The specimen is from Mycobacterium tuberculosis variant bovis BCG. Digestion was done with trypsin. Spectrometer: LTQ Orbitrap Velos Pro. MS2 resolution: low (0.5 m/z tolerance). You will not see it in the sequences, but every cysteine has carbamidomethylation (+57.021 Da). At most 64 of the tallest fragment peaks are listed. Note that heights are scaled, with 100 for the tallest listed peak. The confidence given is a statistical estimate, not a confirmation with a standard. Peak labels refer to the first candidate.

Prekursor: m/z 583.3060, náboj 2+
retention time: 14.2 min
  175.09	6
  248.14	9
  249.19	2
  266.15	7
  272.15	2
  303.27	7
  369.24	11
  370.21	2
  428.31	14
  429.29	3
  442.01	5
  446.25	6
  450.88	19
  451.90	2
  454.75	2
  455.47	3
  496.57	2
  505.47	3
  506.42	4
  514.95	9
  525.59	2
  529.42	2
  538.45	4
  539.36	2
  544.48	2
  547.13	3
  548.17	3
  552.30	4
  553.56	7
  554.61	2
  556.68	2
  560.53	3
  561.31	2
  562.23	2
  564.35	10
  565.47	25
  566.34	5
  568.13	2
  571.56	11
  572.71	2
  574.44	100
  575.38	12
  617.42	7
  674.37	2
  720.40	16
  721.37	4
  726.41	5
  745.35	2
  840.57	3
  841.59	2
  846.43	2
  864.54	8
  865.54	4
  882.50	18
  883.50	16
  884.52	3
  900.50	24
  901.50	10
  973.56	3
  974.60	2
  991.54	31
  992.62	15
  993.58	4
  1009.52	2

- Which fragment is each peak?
  175.09 y1, 446.25 y3, 674.37 y5, 900.50 y7, 450.88 y7 2+, 514.95 y8 2+, 266.15 b2, 720.40 b6, 991.54 b8, 428.31 y3-H2O, 882.50 y7-H2O, 248.14 b2-H2O, 973.56 b8-H2O, 574.44 precursor-H2O 2+, 721.37 b6 isotope, 901.50 y7 isotope, 992.62 b8 isotope

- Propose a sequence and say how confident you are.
  - HKPELDRDR [99%]

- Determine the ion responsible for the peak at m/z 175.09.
  The peak at m/z 175.09 belongs to y1, i.e. the last residue (R), charge 1+.